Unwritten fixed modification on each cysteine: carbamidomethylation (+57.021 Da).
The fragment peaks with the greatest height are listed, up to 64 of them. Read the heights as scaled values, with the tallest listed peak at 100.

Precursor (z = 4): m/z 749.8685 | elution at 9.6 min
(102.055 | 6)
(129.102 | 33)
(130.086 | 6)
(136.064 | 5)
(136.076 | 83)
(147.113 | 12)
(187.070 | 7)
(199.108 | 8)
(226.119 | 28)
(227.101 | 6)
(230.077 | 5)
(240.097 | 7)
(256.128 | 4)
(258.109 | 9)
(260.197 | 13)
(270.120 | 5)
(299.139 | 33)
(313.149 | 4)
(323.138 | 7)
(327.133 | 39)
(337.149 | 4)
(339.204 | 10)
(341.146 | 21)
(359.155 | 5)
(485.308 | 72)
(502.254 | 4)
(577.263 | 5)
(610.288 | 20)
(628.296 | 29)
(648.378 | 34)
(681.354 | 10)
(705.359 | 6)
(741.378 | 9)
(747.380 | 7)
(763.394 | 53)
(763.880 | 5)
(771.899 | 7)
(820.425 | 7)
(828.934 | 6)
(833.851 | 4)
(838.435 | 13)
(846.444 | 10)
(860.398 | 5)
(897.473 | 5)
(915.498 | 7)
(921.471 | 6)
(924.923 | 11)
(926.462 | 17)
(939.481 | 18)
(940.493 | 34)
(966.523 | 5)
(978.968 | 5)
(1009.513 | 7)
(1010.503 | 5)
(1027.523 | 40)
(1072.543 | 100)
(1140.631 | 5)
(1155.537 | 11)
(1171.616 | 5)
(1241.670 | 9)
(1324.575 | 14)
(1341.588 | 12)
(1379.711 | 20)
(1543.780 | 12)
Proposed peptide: EDKPSAPIKPTNTYIGEDNYDYPQIK (almost certain, 99%)
Matched intensity: 56%; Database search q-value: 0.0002; Measured neutral mass: 2995.445 Da; Order not fixed by the main ion series: E1-A6, P7-I8, P10-T13, G16-E17, P23-Q24
Peak assignments:
m/z 102.06: a1
m/z 129.10: y1-H2O
m/z 130.09: y1-NH3
m/z 136.08: imm Y
m/z 147.11: y1
m/z 187.07: int GE
m/z 199.11: int PT
m/z 226.12: int PQ
m/z 227.10: b4-NH3^2+
m/z 230.08: int DN
m/z 256.13: int PSA
m/z 260.20: y2
m/z 313.15: int PTN
m/z 339.20: int PQI
m/z 485.31: y4
m/z 577.26: int PTNTY
m/z 610.29: b6-H2O
m/z 628.30: b6
m/z 648.38: y5
m/z 681.35: b13-H2O^2+
m/z 763.39: y6
m/z 771.90: b14^2+
m/z 820.43: b8-H2O
m/z 838.44: b8
m/z 921.47: b17^2+
m/z 926.46: y7
m/z 966.52: b9
m/z 978.97: b18^2+
m/z 1155.54: y9
m/z 1324.58: y11-NH3
m/z 1341.59: y11
m/z 1379.71: b13

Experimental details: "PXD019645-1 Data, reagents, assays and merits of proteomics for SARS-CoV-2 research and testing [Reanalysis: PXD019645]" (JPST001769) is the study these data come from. The proteins had been digested by trypsin. Source instrument: Orbitrap Fusion Lumos.